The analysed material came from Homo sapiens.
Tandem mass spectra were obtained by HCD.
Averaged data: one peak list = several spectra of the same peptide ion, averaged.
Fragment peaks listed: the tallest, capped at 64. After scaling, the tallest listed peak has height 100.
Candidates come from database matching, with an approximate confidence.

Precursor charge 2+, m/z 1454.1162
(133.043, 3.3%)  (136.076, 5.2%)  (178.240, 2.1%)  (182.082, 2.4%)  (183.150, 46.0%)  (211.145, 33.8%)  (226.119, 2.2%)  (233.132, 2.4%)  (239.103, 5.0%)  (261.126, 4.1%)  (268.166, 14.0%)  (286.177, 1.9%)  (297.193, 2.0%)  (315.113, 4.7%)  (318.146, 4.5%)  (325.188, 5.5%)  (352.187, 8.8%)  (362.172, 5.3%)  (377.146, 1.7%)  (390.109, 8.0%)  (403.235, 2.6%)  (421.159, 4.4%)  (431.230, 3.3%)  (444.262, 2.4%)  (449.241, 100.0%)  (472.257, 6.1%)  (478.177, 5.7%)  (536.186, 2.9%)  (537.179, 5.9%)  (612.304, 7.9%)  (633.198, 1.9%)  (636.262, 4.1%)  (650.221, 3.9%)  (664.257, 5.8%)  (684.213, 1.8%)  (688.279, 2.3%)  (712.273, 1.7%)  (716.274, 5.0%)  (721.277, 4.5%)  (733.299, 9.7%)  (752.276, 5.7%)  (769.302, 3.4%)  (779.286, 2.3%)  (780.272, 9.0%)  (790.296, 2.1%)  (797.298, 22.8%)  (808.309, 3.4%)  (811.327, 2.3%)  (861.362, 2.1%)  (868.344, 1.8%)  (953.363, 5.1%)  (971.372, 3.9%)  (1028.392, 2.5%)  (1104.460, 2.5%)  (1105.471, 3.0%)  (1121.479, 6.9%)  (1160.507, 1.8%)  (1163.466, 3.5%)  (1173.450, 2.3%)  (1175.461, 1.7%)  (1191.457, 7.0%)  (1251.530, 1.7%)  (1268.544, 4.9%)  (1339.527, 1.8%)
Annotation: 182.08 [y1 +Y], 239.10 [y2 +G], 352.19 [y3 +L], 449.24 [y4 +P], 612.30 [y5 +Y], 261.13 [b2 +M[Oxidation]L], 421.16 [b3 +C[Carbamidomethyl]], 536.19 [b4 +D], 797.30 [b6 +NF], 1121.48 [b10], 1268.54 [b11 +F], 431.23 [y4-H2O], 633.20 [b5-NH3], 733.30 [b6-CH4SO], 779.29 [b6-H2O], 780.27 [b6-NH3], 1104.46 [b10-NH3], 1251.53 [b11-NH3], 233.13 [a2], 769.30 [a6], 183.15 [int PL-CO], 211.15 [int PL], 226.12 [int PGA], 268.17 [int PLG], 315.11 [int PGC[Carbamidomethyl]], 318.15 [int GYP], 325.19 [int PGAV], 377.15 [int DNF], 390.11 [int C[Carbamidomethyl]DN], 472.26 [int PGAVF], 478.18 [int PGC[Carbamidomethyl]Y], 537.18 [int C[Carbamidomethyl]DNF], 664.26 [int PGC[Carbamidomethyl]YW], 721.28 [int PGC[Carbamidomethyl]YWG], 133.04 [imm(C(cam))], 136.08 [imm(Y)], 1105.47 [b10-NH3+i]
Proposed peptide: M[Oxidation]LC[Carbamidomethyl]DNFPGAVFPGC[Carbamidomethyl]YWGSYGYPLGY [0.99]
Molecular formula: C136H179N29O37S3
Bonds covered: 11 of 24
Protein: Keratin-associated protein 8-1 (KRTAP8-1, Q8IUC2)
Protein positions: 1-25